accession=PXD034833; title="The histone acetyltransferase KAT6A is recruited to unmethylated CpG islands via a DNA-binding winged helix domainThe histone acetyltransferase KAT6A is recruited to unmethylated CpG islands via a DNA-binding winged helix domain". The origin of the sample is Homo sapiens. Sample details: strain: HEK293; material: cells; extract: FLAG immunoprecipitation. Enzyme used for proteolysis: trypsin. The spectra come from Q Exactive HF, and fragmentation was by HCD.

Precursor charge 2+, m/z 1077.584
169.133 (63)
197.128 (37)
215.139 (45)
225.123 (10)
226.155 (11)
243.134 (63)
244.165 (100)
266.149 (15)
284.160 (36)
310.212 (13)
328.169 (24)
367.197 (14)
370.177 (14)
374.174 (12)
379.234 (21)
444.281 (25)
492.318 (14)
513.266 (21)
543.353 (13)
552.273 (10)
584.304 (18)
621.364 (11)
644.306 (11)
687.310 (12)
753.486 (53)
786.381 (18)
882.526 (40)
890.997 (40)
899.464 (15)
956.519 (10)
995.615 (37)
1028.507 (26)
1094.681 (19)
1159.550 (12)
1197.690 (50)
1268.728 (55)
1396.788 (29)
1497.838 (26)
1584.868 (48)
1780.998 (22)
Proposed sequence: EIMPVSTQACVIEPIVSIPK
Chance of being right: 0.99
PTMs: none
Formula: C96H164N22O29S2
Explained intensity: 85%
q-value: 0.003
Species: Homo sapiens
Identified fragments: 244.165 = y2+ | 243.134 = b2+ | 169.133 = int PV-CO | 1268.728 = y12+ | 753.486 = y7+ | 1197.690 = y11+ | 1584.868 = y15+ | 215.139 = a2+ | 882.526 = y8+ | 890.997 = y17++ | 995.615 = y9+ | 197.128 = int PV | 284.160 = int PVS | 1396.788 = y13+ | 1497.838 = y14+ | 444.281 = y4+ | 328.169 = int MPV | 1780.998 = y17+ | 513.266 = int PVSTQ | 1094.681 = y10+ | 584.304 = int PVSTQA | 266.149 = int PVS-H2O | 543.353 = y5+ | 310.212 = int PIV | 1159.550 = b11+ | 374.174 = b3+ | 226.155 = y2-H2O+ | 956.519 = y18++ | 225.123 = b2-H2O+